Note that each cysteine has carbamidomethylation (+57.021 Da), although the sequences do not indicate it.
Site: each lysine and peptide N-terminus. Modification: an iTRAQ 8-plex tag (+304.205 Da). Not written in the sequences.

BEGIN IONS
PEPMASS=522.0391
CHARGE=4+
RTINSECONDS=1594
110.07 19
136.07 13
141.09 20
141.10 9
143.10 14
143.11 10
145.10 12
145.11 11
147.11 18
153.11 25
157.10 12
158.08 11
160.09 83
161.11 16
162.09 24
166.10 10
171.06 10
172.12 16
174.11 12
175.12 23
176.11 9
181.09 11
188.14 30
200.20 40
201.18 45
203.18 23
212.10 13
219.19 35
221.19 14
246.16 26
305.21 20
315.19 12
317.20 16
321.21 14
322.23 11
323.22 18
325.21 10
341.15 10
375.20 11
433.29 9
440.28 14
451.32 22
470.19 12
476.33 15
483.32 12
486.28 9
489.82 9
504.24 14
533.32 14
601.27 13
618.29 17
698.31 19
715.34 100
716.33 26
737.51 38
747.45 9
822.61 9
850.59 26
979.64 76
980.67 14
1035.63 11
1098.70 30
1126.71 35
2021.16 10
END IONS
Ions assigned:
y2 +AR	246.16
y3 +E	375.20
y4 +E	504.24
y5 +N	618.29
y6 +P	715.34
b1 +K	737.51
b2 +I	850.59
b3 +E	979.64
b4 +F	1126.71
y6-NH3	698.31
internal PNE	341.15
internal PNEE	470.19
whole tag	305.21
Matches:
  KIEFPM[Oxidation]PNEEAR	very strong, 99%
Modified residues: oxidation on M6 | Theoretical neutral mass: 2084.1186 Da | Intensity explained: 31% | Species: Mus musculus

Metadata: The material is from Mus musculus. Sample conditions: material: cultured fibroblast cells; time: 24 h treatment; medium: DMEM with 10% fetal bovine serum; mixed in run: normal NIH-3T3 and Ras-transformed NIH-3T3 cells treated with vehicle (DMSO), geldanamycin, PU-H71 or pochoxime A. The protease used was trypsin. Instrument = TripleTOF 5600.